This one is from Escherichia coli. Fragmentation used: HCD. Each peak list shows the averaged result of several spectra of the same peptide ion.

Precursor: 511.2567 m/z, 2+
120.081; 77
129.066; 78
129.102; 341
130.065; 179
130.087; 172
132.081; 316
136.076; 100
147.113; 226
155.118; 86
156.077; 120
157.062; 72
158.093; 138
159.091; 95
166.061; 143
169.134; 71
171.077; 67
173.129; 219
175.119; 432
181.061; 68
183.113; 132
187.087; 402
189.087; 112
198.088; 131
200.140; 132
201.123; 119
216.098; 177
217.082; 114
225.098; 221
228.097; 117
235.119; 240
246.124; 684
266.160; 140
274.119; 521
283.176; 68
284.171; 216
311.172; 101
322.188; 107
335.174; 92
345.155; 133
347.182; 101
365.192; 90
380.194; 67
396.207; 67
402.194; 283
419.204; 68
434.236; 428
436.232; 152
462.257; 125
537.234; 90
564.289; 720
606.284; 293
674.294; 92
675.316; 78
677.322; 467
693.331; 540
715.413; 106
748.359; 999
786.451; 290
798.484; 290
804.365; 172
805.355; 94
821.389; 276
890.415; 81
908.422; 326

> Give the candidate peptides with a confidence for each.
LSQEGANFR (firm, 99%)

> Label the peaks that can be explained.
immonium F at 120.081, y1-NH3 at 158.093, a2 at 173.129, y1 at 175.119, b2-H2O at 183.113, b2 at 201.123, b3-H2O at 311.172, y2 at 322.188, y7-H2O²⁺ at 402.194, y3-NH3 at 419.204, y3 at 436.232, y5 at 564.289, y6-H2O at 675.316, y6 at 693.331, y7-NH3 at 804.365, y7-NH3 13C at 805.355, y7 at 821.389, y8-H2O at 890.415, y8 at 908.422

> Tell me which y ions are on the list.
y1, y2, y3, y5, y6, y7 and y8.

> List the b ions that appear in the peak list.
b2.

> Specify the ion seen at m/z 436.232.
m/z 436.232 is identified as y3, representing the last 3 residues (NFR), charge 1+.